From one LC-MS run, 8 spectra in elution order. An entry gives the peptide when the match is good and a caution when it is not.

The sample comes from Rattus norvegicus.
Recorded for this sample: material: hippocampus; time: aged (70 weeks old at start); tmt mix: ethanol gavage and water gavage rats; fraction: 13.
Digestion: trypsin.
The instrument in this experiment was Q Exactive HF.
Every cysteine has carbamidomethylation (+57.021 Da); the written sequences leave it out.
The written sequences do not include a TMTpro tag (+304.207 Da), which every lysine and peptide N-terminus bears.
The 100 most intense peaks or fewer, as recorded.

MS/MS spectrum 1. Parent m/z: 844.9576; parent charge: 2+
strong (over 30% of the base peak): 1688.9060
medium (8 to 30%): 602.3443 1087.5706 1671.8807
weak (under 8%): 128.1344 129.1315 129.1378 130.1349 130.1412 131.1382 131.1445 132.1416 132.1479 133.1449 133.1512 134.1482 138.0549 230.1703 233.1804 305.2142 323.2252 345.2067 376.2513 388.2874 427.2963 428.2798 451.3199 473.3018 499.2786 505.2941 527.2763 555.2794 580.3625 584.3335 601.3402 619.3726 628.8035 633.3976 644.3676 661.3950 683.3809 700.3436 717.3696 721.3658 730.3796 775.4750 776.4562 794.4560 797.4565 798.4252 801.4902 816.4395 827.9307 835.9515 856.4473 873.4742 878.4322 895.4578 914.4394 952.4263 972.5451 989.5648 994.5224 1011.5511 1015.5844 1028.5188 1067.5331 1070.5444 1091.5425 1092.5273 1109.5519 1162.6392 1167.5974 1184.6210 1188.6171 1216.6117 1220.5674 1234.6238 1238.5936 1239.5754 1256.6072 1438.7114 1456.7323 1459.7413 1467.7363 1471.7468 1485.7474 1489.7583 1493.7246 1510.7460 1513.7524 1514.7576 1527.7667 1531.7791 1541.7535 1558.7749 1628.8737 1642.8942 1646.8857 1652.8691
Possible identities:
1. AERPDVDEK, carrying a sodium ion in place of a proton (+21.982 Da) at an undetermined site [tentative, 40%]
Annotation:
* 451.3199 = y1
* 602.3443 = y2
* 717.3696 = y3
* 816.4395 = y4
* 1028.5188 = y6
* 1184.6210 = y7
* 376.2513 = b1
* 505.2941 = b2
* 661.3950 = b3
* 873.4742 = b5
* 972.5451 = b6
* 1087.5706 = b7
* 1238.5936 = b8
* 584.3335 = y2-H2O
* 700.3436 = y3-NH3
* 798.4252 = y4-H2O
* 914.4394 = y5-NH3
* 1167.5974 = y7-NH3
* 644.3676 = b3-NH3
* 856.4473 = b5-NH3
* 1070.5444 = b7-NH3
* 633.3976 = a3
* 835.9515 = p-H2O++
* 1688.9060 = p
* 305.2142 = cleaved tag
* 128.1344 = tag reporter
* 129.1315 = tag reporter
* 129.1378 = tag reporter
* 130.1349 = tag reporter
* 130.1412 = tag reporter
* 131.1382 = tag reporter
* 131.1445 = tag reporter
* 132.1416 = tag reporter
* 132.1479 = tag reporter
* 133.1449 = tag reporter
* 133.1512 = tag reporter
* 134.1482 = tag reporter

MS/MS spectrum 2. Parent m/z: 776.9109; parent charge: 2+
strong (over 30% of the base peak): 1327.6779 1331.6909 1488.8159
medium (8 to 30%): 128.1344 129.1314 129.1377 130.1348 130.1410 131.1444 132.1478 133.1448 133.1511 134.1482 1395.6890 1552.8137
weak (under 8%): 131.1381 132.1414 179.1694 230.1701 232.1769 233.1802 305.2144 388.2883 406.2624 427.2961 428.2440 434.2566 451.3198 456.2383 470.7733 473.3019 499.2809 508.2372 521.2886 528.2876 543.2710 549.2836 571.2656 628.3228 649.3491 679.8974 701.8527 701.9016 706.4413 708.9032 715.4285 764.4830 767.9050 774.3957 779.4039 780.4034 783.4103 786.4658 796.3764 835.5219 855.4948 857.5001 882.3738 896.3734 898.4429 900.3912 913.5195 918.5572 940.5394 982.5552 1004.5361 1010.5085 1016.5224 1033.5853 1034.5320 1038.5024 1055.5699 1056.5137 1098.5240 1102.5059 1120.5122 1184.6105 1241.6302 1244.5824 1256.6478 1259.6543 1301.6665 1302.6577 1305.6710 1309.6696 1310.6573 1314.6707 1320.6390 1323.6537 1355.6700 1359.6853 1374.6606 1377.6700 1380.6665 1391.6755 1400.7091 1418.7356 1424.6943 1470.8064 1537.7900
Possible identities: no confident match

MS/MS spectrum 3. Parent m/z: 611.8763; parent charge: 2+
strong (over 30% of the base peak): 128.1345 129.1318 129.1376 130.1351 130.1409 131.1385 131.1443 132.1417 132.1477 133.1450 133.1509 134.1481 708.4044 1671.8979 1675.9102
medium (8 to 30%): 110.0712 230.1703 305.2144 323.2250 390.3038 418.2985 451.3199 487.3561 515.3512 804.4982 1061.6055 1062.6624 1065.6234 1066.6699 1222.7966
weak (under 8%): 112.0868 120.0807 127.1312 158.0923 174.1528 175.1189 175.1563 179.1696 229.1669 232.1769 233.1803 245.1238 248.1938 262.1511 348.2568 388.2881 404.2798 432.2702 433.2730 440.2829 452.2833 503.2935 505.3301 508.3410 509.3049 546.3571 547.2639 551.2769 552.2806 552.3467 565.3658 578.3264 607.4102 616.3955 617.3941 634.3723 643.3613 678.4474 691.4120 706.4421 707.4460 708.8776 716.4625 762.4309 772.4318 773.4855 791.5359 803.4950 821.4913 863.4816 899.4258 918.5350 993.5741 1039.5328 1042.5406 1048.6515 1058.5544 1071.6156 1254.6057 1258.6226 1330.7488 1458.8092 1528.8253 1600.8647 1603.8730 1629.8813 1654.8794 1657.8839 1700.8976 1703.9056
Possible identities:
1. LPVEILGR and a sodium ion in place of a proton (+21.982 Da), position not fixed by the fragments [tentative, 40%]
Annotation:
* 175.1189 = y1
* 708.4044 = y6
* 418.2985 = b1
* 515.3512 = b2
* 1048.6515 = b7
* 158.0923 = y1-NH3
* 390.3038 = a1
* 487.3561 = a2
* 112.0868 = imm. R-NH3
* 305.2144 = cleaved tag
* 127.1312 = tag reporter
* 128.1345 = tag reporter
* 129.1318 = tag reporter
* 129.1376 = tag reporter
* 130.1351 = tag reporter
* 130.1409 = tag reporter
* 131.1385 = tag reporter
* 131.1443 = tag reporter
* 132.1417 = tag reporter
* 132.1477 = tag reporter
* 133.1450 = tag reporter
* 133.1509 = tag reporter
* 134.1481 = tag reporter

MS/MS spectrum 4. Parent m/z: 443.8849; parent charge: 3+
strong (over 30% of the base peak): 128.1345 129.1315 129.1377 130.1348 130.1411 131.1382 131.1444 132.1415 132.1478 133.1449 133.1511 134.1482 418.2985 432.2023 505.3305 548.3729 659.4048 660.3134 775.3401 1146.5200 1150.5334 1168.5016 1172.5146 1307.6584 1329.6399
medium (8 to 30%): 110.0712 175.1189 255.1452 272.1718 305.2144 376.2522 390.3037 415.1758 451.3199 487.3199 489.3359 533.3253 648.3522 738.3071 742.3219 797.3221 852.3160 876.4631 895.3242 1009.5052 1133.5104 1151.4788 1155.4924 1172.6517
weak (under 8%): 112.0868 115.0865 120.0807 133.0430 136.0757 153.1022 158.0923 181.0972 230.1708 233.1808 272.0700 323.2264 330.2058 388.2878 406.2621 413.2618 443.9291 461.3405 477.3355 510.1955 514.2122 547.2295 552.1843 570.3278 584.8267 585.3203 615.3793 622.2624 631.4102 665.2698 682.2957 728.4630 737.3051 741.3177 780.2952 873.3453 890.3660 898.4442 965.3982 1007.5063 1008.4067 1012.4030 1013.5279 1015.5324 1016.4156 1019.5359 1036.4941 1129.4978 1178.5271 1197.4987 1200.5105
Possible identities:
1. LDDLDCPR with a sodium ion in place of a proton (+21.982 Da); the site is not settled [fairly confident, 90%]
Annotation:
* 175.1189 = y1
* 272.1718 = y2
* 432.2023 = y3
* 682.2957 = y5
* 797.3221 = y6
* 418.2985 = b1
* 533.3253 = b2
* 648.3522 = b3
* 898.4442 = b5
* 158.0923 = y1-NH3
* 255.1452 = y2-NH3
* 415.1758 = y3-NH3
* 552.1843 = y4-NH3
* 665.2698 = y5-NH3
* 780.2952 = y6-NH3
* 895.3242 = y7-NH3
* 390.3037 = a1
* 505.3305 = a2
* 1329.6399 = p
* 112.0868 = imm. R-NH3
* 133.0430 = imm. C(cam)
* 305.2144 = cleaved tag
* 128.1345 = tag reporter
* 129.1315 = tag reporter
* 129.1377 = tag reporter
* 130.1348 = tag reporter
* 130.1411 = tag reporter
* 131.1382 = tag reporter
* 131.1444 = tag reporter
* 132.1415 = tag reporter
* 132.1478 = tag reporter
* 133.1449 = tag reporter
* 133.1511 = tag reporter
* 134.1482 = tag reporter

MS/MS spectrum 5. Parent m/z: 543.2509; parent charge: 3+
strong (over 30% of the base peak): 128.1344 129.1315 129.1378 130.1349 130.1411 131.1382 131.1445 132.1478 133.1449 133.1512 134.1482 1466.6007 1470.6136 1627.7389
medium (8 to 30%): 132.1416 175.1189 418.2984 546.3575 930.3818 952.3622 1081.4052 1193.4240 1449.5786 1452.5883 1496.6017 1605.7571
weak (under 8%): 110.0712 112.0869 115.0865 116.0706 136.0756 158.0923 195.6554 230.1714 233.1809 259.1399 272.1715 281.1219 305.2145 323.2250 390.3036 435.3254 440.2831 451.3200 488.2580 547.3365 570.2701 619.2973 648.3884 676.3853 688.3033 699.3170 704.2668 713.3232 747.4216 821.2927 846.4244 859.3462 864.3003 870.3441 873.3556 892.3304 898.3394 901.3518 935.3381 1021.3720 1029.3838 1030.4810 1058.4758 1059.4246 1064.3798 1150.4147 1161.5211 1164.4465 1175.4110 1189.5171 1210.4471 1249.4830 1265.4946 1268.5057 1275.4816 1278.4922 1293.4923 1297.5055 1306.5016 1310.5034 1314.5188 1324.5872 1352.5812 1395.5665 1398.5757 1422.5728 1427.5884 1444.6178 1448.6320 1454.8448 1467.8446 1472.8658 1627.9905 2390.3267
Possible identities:
1. IEEACEMYTR, carrying a sodium ion in place of a proton (+21.982 Da) at an undetermined site [fairly confident, 90%]
Annotation:
* 175.1189 = y1
* 570.2701 = y4
* 952.3622 = y7
* 1081.4052 = y8
* 1210.4471 = y9
* 418.2984 = b1
* 547.3365 = b2
* 676.3853 = b3
* 747.4216 = b4
* 1058.4758 = b6
* 1189.5171 = b7
* 1352.5812 = b8
* 158.0923 = y1-NH3
* 259.1399 = y2-NH3
* 704.2668 = y5-NH3
* 864.3003 = y6-NH3
* 935.3381 = y7-NH3
* 1064.3798 = y8-NH3
* 1193.4240 = y9-NH3
* 390.3036 = a1
* 648.3884 = a3
* 1030.4810 = a6
* 1161.5211 = a7
* 1324.5872 = a8
* 1627.7389 = p
* 112.0869 = imm. R-NH3
* 136.0756 = imm. Y
* 305.2145 = cleaved tag
* 128.1344 = tag reporter
* 129.1315 = tag reporter
* 129.1378 = tag reporter
* 130.1349 = tag reporter
* 130.1411 = tag reporter
* 131.1382 = tag reporter
* 131.1445 = tag reporter
* 132.1416 = tag reporter
* 132.1478 = tag reporter
* 133.1449 = tag reporter
* 133.1512 = tag reporter
* 134.1482 = tag reporter

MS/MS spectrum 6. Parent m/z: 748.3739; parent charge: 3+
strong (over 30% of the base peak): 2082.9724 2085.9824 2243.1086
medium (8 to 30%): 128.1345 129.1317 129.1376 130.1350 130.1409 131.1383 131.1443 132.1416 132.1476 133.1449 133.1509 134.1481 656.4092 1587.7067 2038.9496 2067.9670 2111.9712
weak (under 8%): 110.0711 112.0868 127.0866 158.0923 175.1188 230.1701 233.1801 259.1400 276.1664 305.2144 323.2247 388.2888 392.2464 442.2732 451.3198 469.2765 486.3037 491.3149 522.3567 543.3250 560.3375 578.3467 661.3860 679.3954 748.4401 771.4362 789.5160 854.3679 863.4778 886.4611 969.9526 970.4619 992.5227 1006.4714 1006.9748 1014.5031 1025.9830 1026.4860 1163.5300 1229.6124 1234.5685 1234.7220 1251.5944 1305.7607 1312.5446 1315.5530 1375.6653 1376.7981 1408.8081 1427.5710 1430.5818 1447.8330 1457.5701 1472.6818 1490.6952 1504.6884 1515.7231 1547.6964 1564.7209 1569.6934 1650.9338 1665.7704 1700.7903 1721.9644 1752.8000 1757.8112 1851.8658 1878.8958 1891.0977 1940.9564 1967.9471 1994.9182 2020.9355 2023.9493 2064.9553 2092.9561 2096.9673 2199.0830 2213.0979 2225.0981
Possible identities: unidentified

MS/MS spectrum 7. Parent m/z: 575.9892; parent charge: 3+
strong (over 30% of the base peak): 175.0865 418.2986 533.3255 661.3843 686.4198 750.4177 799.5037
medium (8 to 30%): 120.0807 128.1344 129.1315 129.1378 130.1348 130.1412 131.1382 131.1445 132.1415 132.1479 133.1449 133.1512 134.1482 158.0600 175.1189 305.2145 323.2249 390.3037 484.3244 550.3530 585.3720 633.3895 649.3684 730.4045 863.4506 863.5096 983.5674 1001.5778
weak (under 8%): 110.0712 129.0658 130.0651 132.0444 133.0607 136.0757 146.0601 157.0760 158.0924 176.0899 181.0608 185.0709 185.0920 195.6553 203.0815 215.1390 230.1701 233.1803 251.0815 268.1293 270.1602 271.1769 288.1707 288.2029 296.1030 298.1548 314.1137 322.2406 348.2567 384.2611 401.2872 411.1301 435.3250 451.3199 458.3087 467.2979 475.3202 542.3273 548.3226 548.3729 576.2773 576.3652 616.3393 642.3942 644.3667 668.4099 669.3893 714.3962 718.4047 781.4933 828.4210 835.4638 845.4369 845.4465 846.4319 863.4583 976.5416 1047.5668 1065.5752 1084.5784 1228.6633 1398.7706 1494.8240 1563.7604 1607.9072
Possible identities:
1. LDQW(ox)LTTM(ox)LLR [fairly confident, 90%]
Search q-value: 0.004
Annotation:
* 175.1189 = y1
* 288.2029 = y2
* 401.2872 = y3
* 548.3226 = y4
* 649.3684 = y5
* 750.4177 = y6
* 863.5096 = y7
* 1065.5752 = y8
* 418.2986 = b1
* 533.3255 = b2
* 661.3843 = b3
* 863.4583 = b4
* 976.5416 = b5
* 158.0924 = y1-NH3
* 271.1769 = y2-NH3
* 384.2611 = y3-NH3
* 484.3244 = y4-CH4SO
* 585.3720 = y5-CH4SO
* 686.4198 = y6-CH4SO
* 799.5037 = y7-CH4SO
* 1001.5778 = y8-CH4SO
* 1047.5668 = y8-H2O
* 845.4465 = b4-H2O
* 846.4319 = b4-NH3
* 390.3037 = a1
* 633.3895 = a3
* 835.4638 = a4
* 305.2145 = cleaved tag
* 128.1344 = tag reporter
* 129.1315 = tag reporter
* 129.1378 = tag reporter
* 130.1348 = tag reporter
* 130.1412 = tag reporter
* 131.1382 = tag reporter
* 131.1445 = tag reporter
* 132.1415 = tag reporter
* 132.1479 = tag reporter
* 133.1449 = tag reporter
* 133.1512 = tag reporter
* 134.1482 = tag reporter

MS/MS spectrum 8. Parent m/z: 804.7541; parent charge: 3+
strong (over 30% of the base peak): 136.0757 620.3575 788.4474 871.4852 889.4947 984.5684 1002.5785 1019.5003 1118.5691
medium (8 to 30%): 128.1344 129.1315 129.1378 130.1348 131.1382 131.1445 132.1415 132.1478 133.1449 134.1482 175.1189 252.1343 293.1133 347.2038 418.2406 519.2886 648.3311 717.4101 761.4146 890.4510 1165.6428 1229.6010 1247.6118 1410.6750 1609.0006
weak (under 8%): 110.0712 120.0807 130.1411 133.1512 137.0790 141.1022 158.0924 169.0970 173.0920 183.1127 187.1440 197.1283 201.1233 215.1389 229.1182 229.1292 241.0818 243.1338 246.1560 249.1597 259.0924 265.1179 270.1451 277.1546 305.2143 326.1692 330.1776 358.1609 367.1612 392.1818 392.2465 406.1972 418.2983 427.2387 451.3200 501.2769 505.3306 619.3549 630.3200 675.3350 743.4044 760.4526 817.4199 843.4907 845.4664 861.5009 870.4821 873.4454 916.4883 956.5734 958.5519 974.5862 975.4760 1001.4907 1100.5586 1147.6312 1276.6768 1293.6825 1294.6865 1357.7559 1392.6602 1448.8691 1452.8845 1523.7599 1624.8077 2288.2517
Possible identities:
1. SLDPATLYEVEELETATAR [confident, 99%]
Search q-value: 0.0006
Annotation:
* 175.1189 = y1
* 246.1560 = y2
* 347.2038 = y3
* 418.2406 = y4
* 519.2886 = y5
* 648.3311 = y6
* 761.4146 = y7
* 890.4510 = y8
* 1019.5003 = y9
* 1118.5691 = y10
* 1247.6118 = y11
* 1410.6750 = y12
* 1523.7599 = y13
* 1624.8077 = y14
* 392.2465 = b1
* 505.3306 = b2
* 620.3575 = b3
* 717.4101 = b4
* 788.4474 = b5
* 889.4947 = b6
* 1002.5785 = b7
* 1165.6428 = b8
* 1294.6865 = b9
* 158.0924 = y1-NH3
* 229.1292 = y2-NH3
* 330.1776 = y3-NH3
* 501.2769 = y5-H2O
* 630.3200 = y6-H2O
* 743.4044 = y7-H2O
* 1001.4907 = y9-H2O
* 1100.5586 = y10-H2O
* 1229.6010 = y11-H2O
* 1392.6602 = y12-H2O
* 871.4852 = b6-H2O
* 984.5684 = b7-H2O
* 1147.6312 = b8-H2O
* 1276.6768 = b9-H2O
* 760.4526 = a5
* 861.5009 = a6
* 974.5862 = a7
* 141.1022 = internal-PA-CO
* 169.0970 = internal-PA
* 173.0920 = internal-AT
* 187.1440 = internal-TL-CO
* 197.1283 = internal-TL-H2O
* 201.1233 = internal-LD-CO
* 215.1389 = internal-TL
* 229.1182 = internal-LD
* 241.0818 = internal-EE-H2O
* 243.1338 = internal-EL
* 249.1597 = internal-LY-CO
* 252.1343 = internal-PAT-H2O
* 259.0924 = internal-EE
* 265.1179 = internal-YE-CO
* 270.1451 = internal-PAT
* 277.1546 = internal-LY
* 293.1133 = internal-YE
* 326.1692 = internal-LDP
* 358.1609 = internal-EVE
* 392.1818 = internal-YEV
* 406.1972 = internal-LYE
* 675.3350 = internal-PATLYE
* 136.0757 = imm. Y
* 305.2143 = cleaved tag
* 128.1344 = tag reporter
* 129.1315 = tag reporter
* 129.1378 = tag reporter
* 130.1348 = tag reporter
* 130.1411 = tag reporter
* 131.1382 = tag reporter
* 131.1445 = tag reporter
* 132.1415 = tag reporter
* 132.1478 = tag reporter
* 133.1449 = tag reporter
* 133.1512 = tag reporter
* 134.1482 = tag reporter
* 137.0790 = imm. Y iso1